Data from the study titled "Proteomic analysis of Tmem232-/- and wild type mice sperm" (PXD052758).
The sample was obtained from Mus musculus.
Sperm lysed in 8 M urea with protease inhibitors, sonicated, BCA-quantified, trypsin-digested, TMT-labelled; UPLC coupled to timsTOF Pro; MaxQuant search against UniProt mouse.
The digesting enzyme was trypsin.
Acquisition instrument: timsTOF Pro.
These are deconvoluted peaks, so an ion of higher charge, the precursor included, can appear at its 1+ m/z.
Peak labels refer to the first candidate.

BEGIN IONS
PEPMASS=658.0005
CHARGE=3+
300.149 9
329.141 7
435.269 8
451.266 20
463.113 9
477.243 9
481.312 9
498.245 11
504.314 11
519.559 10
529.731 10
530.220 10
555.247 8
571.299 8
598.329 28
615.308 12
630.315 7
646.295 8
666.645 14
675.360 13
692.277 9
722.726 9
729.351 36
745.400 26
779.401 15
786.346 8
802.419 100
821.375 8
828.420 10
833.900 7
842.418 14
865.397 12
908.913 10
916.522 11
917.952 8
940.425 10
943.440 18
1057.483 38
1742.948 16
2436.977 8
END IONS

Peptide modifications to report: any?
No, none.

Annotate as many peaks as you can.
  802.419 y6
  1057.483 b9
  729.351 b6
  598.329 y4
  745.400 y5
  451.266 y3
  943.440 b8
  615.308 b5
  828.420 b7

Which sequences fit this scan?
TDRIENVDNLGFFIYR - secure, 99%

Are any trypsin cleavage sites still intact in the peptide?
1 missed: after R3.

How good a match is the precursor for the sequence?
The theoretical m/z is 658.0023, which gives an error of -2.7 ppm.